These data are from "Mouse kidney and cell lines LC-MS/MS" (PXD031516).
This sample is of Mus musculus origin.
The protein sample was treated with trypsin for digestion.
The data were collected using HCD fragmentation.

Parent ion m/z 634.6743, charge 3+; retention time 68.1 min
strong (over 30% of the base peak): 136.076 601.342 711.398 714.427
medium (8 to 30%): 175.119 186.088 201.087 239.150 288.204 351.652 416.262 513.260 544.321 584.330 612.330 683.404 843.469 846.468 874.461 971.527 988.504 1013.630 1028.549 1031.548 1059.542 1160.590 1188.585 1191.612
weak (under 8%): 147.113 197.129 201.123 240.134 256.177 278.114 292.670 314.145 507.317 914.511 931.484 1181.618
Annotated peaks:
136.076	imm(Y)
175.119	y1
186.088	int GQ
201.087	int AE
239.150	b2-17
256.177	b2
278.114	int YGG
288.204	y2
314.145	int GQQ
416.262	y3
513.260	b4
544.321	y4
601.342	y5
612.330	b5
683.404	a6
711.398	b6
714.427	y6
843.469	y7
846.468	a7
874.461	b7
914.511	y8
931.484	b8
971.527	y9
988.504	b9
1028.549	y10
1031.548	a10
1059.542	b10
1160.590	a11
1188.585	b11
1191.612	y11
Candidate peptides:
#1 VRPC[Carbamidomethyl]VVYGGAEIGQQIR (prob. 99%)
Monoisotopic mass: 1900.9942 Da | Mass error: +3.6 ppm | Protein's organism: Mus musculus